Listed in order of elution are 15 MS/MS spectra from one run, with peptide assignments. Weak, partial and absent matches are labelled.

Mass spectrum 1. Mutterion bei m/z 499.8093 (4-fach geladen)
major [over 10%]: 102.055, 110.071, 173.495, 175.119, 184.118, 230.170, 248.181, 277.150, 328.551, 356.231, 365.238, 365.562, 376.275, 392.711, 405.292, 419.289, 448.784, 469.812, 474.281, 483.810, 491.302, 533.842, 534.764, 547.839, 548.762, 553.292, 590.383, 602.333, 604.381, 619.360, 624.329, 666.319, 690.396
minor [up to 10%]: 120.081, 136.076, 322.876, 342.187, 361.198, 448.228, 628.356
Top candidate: (+229.16)-K(+229.16)LHEQLVAQDK(+229.16), confident, 99%
Explained intensity: 56%
Annotated peaks: imm(E) 102.06, imm(H) 110.07, whole tag 230.17, b4 3+ 322.88, b5 3+ 365.56, y1 376.28, b3 2+ 419.29, b4 2+ 483.81, y2 491.30, b5 2+ 547.84, y3-NH3 602.33, b6 2+ 604.38, y3 619.36, y4 690.40

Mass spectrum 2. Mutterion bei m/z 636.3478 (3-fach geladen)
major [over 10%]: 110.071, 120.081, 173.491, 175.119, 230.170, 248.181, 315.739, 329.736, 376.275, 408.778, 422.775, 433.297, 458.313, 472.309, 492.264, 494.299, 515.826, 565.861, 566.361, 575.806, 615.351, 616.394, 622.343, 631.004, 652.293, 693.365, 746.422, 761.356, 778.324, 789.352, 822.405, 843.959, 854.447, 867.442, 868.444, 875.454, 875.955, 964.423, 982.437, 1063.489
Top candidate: (+229.16)-K(+229.16)AWVSVTNNC(+57.02)NR, confident, 99%
Explained intensity: 27%
Annotated peaks: y1 175.12, whole tag 230.17, b2 2+ 329.74, b3 2+ 422.78, b4 2+ 472.31, b5 2+ 515.83, y11-NH3 2+ 652.29, y6 778.32, y8 964.42, y9 1063.49

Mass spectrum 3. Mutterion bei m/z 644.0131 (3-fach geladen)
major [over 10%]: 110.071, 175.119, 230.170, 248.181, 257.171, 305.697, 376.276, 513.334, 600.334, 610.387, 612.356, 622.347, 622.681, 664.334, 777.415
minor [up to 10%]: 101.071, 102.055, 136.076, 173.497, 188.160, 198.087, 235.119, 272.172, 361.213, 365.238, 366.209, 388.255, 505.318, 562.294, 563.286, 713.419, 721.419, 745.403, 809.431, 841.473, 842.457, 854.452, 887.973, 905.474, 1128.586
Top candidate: (+229.16)-WM(+15.99)TIQSAEQPHK(+229.16), confident, 99%
Explained intensity: 60%
Annotated peaks: imm(Q) 101.07, imm(E) 102.06, imm(H) 110.07, whole tag 230.17, y2 2+ 257.17, y3 2+ 305.70, y4-NH3 2+ 361.21, y1 376.28, a1 388.26, y2 513.33, b2 563.29, b3-CH4SO 600.33, y3 610.39, precursor-CH4SO 3+ 622.68, b3 664.33, b4-CH4SO 713.42, y4-NH3 721.42, b4 777.42, b5-CH4SO 841.47, b5 905.47, b8-CH4SO 1128.59

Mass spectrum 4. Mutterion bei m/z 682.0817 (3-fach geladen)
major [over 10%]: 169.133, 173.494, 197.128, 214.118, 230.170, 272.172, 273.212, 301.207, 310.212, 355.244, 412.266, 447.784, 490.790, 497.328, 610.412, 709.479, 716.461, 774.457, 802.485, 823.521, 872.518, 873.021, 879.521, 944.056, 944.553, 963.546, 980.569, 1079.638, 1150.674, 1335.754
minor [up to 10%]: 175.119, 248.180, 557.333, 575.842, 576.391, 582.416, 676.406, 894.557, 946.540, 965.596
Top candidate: (+229.16)-APVLVNAAVTYSK(+229.16)PR, confident, 99%
Explained intensity: 80%
Annotated peaks: int. PV-CO 169.13, y1 175.12, int. PV 197.13, int. VN 214.12, whole tag 230.17, y2 272.17, a1 273.21, b1 301.21, int. PVL 310.21, y6 2+ 490.79, b3 497.33, y8 2+ 575.84, a4 582.42, b4 610.41, precursor-NH3 3+ 676.41, b5 709.48, y4 716.46, y12 2+ 774.46, b6 823.52, y14 2+ 872.52, y14 2+ isotope 873.02, y5 879.52, b7 894.56, y6-NH3 963.55, b8 965.60, y6 980.57, y7 1079.64, y8 1150.67, y10 1335.75

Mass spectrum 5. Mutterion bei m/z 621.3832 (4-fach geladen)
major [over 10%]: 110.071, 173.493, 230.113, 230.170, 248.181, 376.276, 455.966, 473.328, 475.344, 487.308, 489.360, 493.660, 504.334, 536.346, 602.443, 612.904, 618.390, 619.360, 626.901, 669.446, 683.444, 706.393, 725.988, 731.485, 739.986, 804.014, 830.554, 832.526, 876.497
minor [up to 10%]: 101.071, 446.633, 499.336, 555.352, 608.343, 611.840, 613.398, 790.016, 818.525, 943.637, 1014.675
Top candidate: (+229.16)-MK(+229.16)PRPIAILQGLSDQK(+229.16), confident, 99%
Explained intensity: 60%
Annotated peaks: imm(Q) 101.07, whole tag 230.17, y1 376.28, b8 3+ 455.97, y2-NH3 487.31, b9 3+ 493.66, y2 504.33, b10 3+ 536.35, b11 3+ 555.35, b7-NH3 2+ 618.39, y3 619.36, b7 2+ 626.90, b8 2+ 683.44, y4 706.39, b9 2+ 739.99, b10 2+ 804.01, b11 2+ 832.53, y6 876.50

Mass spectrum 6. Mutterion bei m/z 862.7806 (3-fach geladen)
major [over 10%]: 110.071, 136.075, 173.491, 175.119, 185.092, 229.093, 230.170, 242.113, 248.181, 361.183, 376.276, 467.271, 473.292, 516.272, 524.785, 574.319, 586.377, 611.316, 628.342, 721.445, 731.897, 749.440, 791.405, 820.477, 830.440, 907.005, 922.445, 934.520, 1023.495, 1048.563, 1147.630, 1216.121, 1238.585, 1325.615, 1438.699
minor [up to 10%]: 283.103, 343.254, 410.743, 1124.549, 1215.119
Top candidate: (+229.16)-TFLETSTDTAVTNEWEK(+229.16)R, tentative, 60% or anything else, tentative, 40%
Annotated peaks: y1 175.12, whole tag 230.17, y10 2+ 731.90, b8 1124.55

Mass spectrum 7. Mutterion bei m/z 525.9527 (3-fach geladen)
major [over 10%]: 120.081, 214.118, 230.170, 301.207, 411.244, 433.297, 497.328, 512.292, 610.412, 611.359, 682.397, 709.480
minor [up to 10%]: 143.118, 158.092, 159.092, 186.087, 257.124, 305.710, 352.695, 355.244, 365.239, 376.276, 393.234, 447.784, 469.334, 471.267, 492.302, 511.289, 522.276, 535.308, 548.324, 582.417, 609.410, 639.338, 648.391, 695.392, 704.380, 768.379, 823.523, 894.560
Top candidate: (+229.16)-YVM(+15.99)ELFDGK(+229.16), fairly confident, 90%
Explained intensity: 16%
Annotated peaks: imm(F) 120.08, whole tag 230.17, a1 365.24, y1 376.28, b1 393.23, y2 433.30, b2 492.30, y3 548.32, b3 639.34, y4 695.39, b4-CH4SO 704.38, b4 768.38

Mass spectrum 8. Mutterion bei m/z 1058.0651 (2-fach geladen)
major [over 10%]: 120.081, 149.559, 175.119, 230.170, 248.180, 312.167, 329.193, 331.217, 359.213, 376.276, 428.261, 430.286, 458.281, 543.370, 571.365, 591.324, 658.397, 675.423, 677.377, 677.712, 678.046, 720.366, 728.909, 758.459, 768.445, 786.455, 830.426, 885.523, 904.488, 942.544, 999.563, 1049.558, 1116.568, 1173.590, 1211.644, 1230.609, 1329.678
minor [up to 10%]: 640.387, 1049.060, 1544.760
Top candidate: (+229.16)-EVLSQVGGPDALEYVPGR, confident, 99%
Explained intensity: 83%
Annotated peaks: y1 175.12, whole tag 230.17, y3-NH3 312.17, y3 329.19, a1 331.22, b1 359.21, y4 428.26, a2 430.29, b2 458.28, a3 543.37, b3 571.37, y5 591.32, b4-H2O 640.39, b4 658.40, y6 720.37, a5 758.46, b5-H2O 768.45, b5 786.46, b6 885.52, y8 904.49, b7 942.54, b8 999.56, precursor-H2O 2+ 1049.06, precursor-NH3 2+ 1049.56, y10 1116.57, y11 1173.59, b10 1211.64, y12 1230.61, y13 1329.68, y15 1544.76

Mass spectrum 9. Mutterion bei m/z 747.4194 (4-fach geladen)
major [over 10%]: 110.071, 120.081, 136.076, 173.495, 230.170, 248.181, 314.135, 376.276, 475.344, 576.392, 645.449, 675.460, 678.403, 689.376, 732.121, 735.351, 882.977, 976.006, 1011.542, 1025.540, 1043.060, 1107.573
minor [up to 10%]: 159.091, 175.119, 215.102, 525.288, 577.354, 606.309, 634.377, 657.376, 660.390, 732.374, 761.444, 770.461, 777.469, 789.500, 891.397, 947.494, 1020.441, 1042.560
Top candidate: (+229.16)-SIFTVEGAEK(+229.16)EDEGVYVVTVK(+229.16), confident, 99%
Explained intensity: 57%
Annotated peaks: imm(F) 120.08, imm(Y) 136.08, whole tag 230.17, y1 376.28, y2 475.34, y3 576.39, b3 577.35, b4-H2O 660.39, y4 675.46, b4 678.40, b5 777.47, b12 2+ 882.98, b13 2+ 947.49, b14 2+ 976.01, b15 2+ 1025.54

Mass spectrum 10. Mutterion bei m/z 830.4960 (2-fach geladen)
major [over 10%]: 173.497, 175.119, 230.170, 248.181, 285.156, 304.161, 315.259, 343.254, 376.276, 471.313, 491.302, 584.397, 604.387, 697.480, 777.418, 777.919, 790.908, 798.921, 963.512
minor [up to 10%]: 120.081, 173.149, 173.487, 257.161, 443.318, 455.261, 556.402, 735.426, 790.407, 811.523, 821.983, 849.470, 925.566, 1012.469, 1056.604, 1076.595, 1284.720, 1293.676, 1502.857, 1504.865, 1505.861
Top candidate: (+229.16)-IQLINNMLDK(+229.16), confident, 99%
Explained intensity: 66%
Annotated peaks: whole tag 230.17, a1 315.26, b1 343.25, y1 376.28, a2 443.32, int. LINN 455.26, b2 471.31, y2 491.30, a3 556.40, b3 584.40, y3 604.39, b4 697.48, y4 735.43, b5 811.52, precursor-NH3 2+ 821.98, y5 849.47, b6 925.57, y6 963.51, b7 1056.60, y7 1076.60, b9 1284.72

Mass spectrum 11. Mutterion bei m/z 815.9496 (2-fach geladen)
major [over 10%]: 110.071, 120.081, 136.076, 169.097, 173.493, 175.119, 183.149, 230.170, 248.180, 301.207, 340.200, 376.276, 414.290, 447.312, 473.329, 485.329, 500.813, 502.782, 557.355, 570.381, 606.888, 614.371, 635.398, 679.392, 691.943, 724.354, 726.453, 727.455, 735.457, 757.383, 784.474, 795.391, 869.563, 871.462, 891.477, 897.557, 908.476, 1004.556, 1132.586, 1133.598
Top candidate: (+229.16)-SFMEAIEFAK(+229.16), fairly confident, 90%
Explained intensity: 24%
Annotated peaks: imm(F) 120.08, whole tag 230.17, y1 376.28, y2 447.31, b4 724.35, b5 795.39, b6 908.48

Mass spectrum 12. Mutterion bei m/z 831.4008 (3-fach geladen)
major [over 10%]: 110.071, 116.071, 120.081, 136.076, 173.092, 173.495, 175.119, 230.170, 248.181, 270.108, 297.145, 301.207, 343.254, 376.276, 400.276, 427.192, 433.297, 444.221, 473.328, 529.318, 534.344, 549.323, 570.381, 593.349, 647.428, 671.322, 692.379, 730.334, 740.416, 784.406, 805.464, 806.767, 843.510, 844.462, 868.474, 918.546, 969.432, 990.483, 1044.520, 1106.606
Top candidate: (+229.16)-YGSETSDFTVSVFIPEEEAR, tentative, 60% or anything else, tentative, 40%
Annotated peaks: imm(F) 120.08, imm(Y) 136.08, y1 175.12, whole tag 230.17, y6 730.33, b7 969.43, y8 990.48

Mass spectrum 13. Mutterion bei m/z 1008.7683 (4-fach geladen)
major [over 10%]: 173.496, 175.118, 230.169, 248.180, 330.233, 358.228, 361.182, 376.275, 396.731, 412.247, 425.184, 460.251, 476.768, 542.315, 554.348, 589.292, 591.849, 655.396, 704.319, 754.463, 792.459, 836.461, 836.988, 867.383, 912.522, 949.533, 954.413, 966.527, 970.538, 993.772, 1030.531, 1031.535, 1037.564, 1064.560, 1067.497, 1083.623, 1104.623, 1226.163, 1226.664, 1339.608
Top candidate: (+229.16)-QPVTVSELVDSGILRPSTVNELESGQISYDEVGER, confident, 99%
Explained intensity: 63%
Annotated peaks: y1 175.12, whole tag 230.17, a1 330.23, b1 358.23, y3 361.18, y4 460.25, b3 554.35, y5 589.29, b4 655.40, y6 704.32, b5 754.46, y7 867.38, b15 2+ 912.52, y8 954.41, b7 970.54, y9 1067.50, b8 1083.62, b19 2+ 1104.62, b21 2+ 1226.16, b21 2+ isotope 1226.66, y12 1339.61

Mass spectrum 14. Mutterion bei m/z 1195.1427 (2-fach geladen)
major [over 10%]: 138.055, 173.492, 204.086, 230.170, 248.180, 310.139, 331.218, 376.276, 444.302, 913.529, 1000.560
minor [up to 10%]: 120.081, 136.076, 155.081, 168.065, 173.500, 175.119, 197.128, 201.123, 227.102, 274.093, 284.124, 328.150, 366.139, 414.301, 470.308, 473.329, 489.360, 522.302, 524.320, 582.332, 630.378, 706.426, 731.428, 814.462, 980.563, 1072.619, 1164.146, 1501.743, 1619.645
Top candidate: (+229.16)-TLWTILDGTDQM(+15.99)WLPVVR, fairly confident, 90%
Explained intensity: 21%
Annotated peaks: y1 175.12, whole tag 230.17, b1 331.22, b2 444.30, y4 470.31, b3 630.38, b4 731.43, y8-CH4SO 980.56, b7 1072.62

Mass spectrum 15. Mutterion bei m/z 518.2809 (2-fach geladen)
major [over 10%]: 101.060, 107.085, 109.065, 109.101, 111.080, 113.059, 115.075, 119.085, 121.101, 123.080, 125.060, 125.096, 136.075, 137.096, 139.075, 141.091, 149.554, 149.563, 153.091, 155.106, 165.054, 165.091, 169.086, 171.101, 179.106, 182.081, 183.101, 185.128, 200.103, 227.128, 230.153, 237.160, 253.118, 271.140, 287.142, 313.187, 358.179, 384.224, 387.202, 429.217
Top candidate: (+42.01)-MALMGNK(+229.16), tentative, 60% or anything else, tentative, 40%
Annotated peaks: b3 358.18

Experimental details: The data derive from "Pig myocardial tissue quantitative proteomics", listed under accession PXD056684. Organism of origin: Sus scrofa domesticus. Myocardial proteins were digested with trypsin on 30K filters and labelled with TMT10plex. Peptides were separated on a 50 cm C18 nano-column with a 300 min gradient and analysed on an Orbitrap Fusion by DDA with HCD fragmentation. Sample details: strain: Large White; material: myocardial tissue. Proteolysis was carried out with trypsin. Setup: Orbitrap Fusion, HCD.